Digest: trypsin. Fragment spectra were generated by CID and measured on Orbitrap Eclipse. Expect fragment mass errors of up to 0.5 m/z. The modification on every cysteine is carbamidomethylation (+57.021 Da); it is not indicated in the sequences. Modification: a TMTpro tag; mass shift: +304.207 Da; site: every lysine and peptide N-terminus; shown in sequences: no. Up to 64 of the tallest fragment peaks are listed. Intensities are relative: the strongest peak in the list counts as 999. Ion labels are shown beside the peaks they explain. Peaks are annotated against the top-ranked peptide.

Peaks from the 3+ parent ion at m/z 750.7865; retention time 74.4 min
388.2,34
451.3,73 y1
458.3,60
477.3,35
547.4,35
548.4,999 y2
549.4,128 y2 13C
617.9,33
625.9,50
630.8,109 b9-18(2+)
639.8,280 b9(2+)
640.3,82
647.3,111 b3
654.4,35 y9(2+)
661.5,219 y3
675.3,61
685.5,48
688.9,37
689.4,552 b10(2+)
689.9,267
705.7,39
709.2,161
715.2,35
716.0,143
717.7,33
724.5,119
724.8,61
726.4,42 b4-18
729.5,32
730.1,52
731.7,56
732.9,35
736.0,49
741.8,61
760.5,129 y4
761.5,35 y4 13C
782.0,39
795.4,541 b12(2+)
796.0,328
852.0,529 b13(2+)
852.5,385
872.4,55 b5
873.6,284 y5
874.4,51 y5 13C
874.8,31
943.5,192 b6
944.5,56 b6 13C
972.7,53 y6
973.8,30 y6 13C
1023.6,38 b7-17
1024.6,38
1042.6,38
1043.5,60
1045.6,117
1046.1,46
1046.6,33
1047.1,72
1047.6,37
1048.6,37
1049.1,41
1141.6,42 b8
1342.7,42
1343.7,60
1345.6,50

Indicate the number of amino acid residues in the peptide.
15 residues.

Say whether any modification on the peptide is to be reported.
No, none to report.

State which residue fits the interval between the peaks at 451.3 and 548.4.
gap=97.1; residue=proline (P); residue mass=97.1

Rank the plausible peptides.
* DINPQAPTHVLVIPK | 99%

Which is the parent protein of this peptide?
Histidine triad nucleotide-binding protein (J4032_29730, A0ABY3WR12), residues 35 to 49; it is shared, with other genes numbering 1.

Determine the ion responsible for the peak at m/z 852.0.
m/z 852.0 represents b13(2+), namely the first 13 residues (DINPQAPTHVLVI), charge 2+.

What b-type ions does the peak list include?
b3, b5, b6, b8, b9, b10, b12 and b13.